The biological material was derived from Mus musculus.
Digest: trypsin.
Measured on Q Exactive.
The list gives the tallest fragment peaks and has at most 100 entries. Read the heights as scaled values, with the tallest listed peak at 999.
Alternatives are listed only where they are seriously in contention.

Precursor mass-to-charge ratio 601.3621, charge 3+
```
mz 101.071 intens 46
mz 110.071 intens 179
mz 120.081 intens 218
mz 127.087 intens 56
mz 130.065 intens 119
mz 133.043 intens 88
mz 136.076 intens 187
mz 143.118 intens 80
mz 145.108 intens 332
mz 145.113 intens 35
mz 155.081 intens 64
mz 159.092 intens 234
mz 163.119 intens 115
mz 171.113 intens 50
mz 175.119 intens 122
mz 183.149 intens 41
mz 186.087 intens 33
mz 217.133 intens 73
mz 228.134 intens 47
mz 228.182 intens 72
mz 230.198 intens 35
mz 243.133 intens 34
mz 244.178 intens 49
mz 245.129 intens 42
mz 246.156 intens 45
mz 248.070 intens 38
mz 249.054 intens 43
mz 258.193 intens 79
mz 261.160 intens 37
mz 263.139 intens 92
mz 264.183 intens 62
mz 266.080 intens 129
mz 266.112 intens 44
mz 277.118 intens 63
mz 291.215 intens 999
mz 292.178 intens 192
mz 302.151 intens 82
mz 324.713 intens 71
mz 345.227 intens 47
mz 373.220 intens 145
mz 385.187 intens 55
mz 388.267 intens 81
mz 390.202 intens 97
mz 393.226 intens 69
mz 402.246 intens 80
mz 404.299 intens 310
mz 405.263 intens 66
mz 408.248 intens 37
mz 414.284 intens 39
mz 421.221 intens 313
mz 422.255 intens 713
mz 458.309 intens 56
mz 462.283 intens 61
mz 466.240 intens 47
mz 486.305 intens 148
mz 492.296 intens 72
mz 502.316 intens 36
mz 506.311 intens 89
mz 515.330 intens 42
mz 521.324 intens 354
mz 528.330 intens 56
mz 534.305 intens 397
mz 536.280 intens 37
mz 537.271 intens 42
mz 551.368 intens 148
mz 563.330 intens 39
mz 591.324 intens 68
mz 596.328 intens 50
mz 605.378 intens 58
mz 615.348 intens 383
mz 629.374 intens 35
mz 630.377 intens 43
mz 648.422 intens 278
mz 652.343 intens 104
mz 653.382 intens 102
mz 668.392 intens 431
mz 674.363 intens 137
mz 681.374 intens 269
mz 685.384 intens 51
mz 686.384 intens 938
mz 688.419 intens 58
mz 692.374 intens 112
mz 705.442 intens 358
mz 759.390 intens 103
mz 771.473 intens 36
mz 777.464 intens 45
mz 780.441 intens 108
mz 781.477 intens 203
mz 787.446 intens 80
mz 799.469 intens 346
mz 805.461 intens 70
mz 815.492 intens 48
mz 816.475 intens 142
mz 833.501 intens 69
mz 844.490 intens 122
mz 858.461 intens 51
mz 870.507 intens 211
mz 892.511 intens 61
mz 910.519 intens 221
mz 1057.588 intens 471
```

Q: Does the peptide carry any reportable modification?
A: Yes. Modification entry: an iTRAQ 4-plex tag on the N-terminus and an iTRAQ 4-plex tag on K14.

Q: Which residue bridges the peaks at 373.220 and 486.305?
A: Measured gap 113.085 versus residue mass 113.084: a match to leucine or isoleucine (L/I).

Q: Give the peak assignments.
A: y1 (291.215), y2 (404.299), y3 (551.368), y4 (648.422), y4++ (324.713), y5 (705.442), y6 (833.501), b1 (244.178), b2 (373.220), b3 (486.305), b4 (615.348), b5 (686.384), b6 (799.469), b7 (870.507), y5-NH3 (688.419), y6-NH3 (816.475), a2 (345.227), a3 (458.309), a6 (771.473), int. GPF (302.151), immonium Q (101.071), immonium F (120.081), intact tag (145.108)

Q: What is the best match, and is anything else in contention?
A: [iTRAQ4plex]-VEIEAIAVQGPFIK[iTRAQ4plex] (0.99)

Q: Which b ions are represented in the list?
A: b1, b2, b3, b4, b5, b6 and b7.

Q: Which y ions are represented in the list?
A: y1, y2, y3, y4, y5 and y6.

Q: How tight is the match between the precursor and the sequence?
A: The theoretical value, m/z 601.3604, yields a relative error of +2.9 ppm.